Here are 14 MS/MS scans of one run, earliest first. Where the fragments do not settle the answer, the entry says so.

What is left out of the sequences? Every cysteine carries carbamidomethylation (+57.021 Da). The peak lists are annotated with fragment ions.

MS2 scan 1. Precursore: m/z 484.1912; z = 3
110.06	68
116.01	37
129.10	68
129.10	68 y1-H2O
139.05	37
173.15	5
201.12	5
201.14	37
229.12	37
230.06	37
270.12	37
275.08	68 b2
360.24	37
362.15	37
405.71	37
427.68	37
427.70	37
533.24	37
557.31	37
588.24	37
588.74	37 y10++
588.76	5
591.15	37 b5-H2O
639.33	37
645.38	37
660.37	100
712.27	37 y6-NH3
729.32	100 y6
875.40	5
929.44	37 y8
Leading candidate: CNSCSLGNCHNK
Assignment confidence: good
Alternatives: none
Calculated monoisotopic mass: 1449.5548 Da
Cleavages seen: 3 of 11
Observed mass: 1449.552 Da

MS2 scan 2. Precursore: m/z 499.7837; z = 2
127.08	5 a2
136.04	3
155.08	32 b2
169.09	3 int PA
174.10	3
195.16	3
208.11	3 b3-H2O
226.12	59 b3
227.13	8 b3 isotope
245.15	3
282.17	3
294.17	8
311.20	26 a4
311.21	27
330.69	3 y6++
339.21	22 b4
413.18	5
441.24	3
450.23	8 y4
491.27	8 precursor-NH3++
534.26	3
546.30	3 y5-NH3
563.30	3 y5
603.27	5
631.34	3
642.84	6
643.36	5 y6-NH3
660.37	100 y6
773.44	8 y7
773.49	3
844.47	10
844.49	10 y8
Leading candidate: GPALPLSTSR
Assignment confidence: firm
Alternatives: none
Calculated monoisotopic mass: 997.5556 Da
Cleavages seen: 5 of 9
Observed mass: 997.553 Da

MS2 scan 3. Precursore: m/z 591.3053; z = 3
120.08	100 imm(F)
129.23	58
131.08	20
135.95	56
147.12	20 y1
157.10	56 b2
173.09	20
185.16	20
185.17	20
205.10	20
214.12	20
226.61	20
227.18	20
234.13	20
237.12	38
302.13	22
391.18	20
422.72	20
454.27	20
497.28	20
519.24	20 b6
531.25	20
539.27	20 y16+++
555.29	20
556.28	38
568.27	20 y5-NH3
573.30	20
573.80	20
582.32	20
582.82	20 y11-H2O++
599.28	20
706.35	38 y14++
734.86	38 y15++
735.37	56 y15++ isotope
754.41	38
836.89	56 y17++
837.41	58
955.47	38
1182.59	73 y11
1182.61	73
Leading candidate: VGFGSAAPGSKLDSSYTK
Assignment confidence: good
Alternatives: none
Calculated monoisotopic mass: 1770.8788 Da
Cleavages seen: 7 of 17
Observed mass: 1770.894 Da

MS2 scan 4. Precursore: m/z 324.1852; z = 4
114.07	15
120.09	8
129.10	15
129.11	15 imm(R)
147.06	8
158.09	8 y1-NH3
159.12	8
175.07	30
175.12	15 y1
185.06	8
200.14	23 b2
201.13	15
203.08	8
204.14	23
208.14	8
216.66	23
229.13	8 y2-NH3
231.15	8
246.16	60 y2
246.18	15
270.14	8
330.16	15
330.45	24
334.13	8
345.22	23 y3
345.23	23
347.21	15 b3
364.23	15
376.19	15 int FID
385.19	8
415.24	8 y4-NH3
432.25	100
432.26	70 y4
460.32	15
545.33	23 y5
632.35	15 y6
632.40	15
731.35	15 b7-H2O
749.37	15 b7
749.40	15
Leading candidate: KAFIDSSISVAR
Assignment confidence: firm
Alternatives: none
Calculated monoisotopic mass: 1292.7089 Da
Cleavages seen: 8 of 11
Observed mass: 1292.712 Da

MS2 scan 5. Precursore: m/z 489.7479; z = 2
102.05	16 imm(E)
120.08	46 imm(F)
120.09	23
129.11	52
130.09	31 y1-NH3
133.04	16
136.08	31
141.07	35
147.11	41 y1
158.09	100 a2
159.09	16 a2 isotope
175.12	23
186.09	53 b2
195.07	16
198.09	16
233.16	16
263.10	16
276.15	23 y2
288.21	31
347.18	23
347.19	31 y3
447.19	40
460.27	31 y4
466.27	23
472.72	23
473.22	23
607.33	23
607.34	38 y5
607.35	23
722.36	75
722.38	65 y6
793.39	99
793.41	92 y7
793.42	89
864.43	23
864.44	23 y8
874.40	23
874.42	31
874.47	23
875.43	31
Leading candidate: NAADFLAEK
Assignment confidence: firm
Alternatives: none
Calculated monoisotopic mass: 977.4818 Da
Cleavages seen: 8 of 8
Observed mass: 977.481 Da

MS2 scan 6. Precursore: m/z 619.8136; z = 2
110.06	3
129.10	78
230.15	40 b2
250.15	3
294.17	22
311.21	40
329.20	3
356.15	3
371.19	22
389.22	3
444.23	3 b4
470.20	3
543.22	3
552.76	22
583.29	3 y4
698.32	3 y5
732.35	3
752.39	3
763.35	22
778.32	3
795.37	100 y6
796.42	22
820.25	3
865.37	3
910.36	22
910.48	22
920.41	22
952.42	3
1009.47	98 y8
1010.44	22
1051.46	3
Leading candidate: TKVDPDNFFR
Assignment confidence: good
Alternatives: none
Calculated monoisotopic mass: 1237.6091 Da
Cleavages seen: 4 of 9
Observed mass: 1237.613 Da

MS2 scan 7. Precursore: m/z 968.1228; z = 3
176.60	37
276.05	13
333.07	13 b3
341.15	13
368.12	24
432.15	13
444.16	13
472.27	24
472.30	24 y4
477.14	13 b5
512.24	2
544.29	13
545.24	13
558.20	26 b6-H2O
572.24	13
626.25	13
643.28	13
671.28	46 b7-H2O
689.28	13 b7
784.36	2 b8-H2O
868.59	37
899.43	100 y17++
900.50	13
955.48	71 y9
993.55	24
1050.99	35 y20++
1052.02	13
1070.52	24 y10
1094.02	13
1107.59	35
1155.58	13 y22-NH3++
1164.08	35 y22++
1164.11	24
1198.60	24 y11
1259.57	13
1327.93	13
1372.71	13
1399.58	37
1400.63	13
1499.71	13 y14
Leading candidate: GCDGSVLIDSTPSNTAEKDSPANNPSLR
Assignment confidence: good
Alternatives: none
Calculated monoisotopic mass: 2901.3410 Da
Cleavages seen: 11 of 27
Observed mass: 2901.347 Da

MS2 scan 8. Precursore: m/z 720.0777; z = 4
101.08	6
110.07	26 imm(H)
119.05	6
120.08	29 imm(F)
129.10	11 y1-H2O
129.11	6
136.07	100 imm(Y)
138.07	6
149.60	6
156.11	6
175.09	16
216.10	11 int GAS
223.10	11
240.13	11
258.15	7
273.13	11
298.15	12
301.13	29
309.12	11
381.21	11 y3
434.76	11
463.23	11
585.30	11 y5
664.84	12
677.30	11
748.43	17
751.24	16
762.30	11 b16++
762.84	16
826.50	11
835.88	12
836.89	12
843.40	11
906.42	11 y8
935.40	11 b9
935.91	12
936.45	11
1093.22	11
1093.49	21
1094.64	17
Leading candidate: DTQGHGTHTSSTAAGNYVEGASYFGYAK
Assignment confidence: tentative
Alternatives: none
Observed mass: 2876.282 Da

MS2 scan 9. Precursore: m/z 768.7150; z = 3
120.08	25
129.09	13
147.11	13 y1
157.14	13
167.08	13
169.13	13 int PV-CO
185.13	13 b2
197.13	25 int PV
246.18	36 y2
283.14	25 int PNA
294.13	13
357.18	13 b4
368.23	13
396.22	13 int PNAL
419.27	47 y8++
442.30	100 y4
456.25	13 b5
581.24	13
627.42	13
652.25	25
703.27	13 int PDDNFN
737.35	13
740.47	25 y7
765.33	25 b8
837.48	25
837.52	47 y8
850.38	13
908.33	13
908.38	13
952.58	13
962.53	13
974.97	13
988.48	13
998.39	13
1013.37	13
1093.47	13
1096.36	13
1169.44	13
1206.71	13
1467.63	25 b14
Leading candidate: IAGDVGDHPDDNFNPNALPVVK
Assignment confidence: good
Alternatives: none
Calculated monoisotopic mass: 2303.1182 Da
Cleavages seen: 9 of 21
Observed mass: 2303.123 Da

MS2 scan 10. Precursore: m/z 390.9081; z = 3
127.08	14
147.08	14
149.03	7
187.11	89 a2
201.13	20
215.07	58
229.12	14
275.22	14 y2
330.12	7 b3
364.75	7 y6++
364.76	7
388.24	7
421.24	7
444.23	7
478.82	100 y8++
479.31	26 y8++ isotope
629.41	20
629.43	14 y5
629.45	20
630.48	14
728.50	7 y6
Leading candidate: DVDLVQILKK
Assignment confidence: firm
Alternatives: none
Calculated monoisotopic mass: 1169.7020 Da
Cleavages seen: 5 of 9
Observed mass: 1169.702 Da

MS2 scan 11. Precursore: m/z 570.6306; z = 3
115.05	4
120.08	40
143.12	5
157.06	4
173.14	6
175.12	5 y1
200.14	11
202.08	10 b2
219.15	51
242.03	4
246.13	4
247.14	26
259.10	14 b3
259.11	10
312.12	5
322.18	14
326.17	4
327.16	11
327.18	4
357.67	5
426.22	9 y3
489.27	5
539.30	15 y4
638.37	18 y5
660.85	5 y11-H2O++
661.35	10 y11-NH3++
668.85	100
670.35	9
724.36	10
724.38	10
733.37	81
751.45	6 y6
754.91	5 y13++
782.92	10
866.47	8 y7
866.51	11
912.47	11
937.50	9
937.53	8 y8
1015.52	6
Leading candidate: SNGIQCIADIVINHR
Assignment confidence: firm
Alternatives: none
Calculated monoisotopic mass: 1708.8679 Da
Cleavages seen: 9 of 14
Observed mass: 1708.870 Da

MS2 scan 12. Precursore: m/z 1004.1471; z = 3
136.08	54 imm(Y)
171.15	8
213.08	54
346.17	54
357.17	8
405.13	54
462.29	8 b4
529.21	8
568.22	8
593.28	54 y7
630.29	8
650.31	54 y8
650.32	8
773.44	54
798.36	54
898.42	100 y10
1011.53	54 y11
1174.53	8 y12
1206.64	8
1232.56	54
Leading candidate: YGKLFSYCLPSTSSSTGYLTFGSGGGTSK
Assignment confidence: tentative
Alternatives: none
Observed mass: 3009.419 Da

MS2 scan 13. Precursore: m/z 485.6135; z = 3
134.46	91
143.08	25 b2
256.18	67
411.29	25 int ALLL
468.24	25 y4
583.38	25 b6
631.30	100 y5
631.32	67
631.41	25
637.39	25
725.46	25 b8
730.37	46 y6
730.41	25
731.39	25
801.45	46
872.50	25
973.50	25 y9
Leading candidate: AALLLTAAVYYASK
Assignment confidence: good
Alternatives: none
Calculated monoisotopic mass: 1453.8181 Da
Cleavages seen: 6 of 13
Observed mass: 1453.819 Da

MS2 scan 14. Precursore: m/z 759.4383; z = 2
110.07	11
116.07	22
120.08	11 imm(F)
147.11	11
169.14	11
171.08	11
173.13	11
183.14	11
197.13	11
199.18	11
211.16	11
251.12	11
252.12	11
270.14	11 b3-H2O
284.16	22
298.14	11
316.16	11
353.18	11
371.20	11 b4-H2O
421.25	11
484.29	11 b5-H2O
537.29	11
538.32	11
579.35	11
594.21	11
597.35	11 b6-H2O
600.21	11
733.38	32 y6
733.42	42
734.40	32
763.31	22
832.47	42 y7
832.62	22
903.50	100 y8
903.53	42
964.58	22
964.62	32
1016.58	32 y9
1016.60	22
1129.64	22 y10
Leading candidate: SSLTLLAVPNSFLR
Assignment confidence: good
Alternatives: none
Calculated monoisotopic mass: 1516.8613 Da
Cleavages seen: 5 of 13
Observed mass: 1516.862 Da

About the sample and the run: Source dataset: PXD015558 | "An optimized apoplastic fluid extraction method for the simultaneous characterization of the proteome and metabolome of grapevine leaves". Species sampled: Vitis vinifera. Apoplastic fluid from vacuum-infiltrated leaves; proteins precipitated with ammonium acetate in methanol, separated by 1D gel into two fractions, in-gel trypsin digestion; nanoLC425 Eksigent coupled to a TripleTOF 6600, search against NCBI Vitis vinifera. Peptides were produced with trypsin as the protease. The measurements were made on TripleTOF 6600.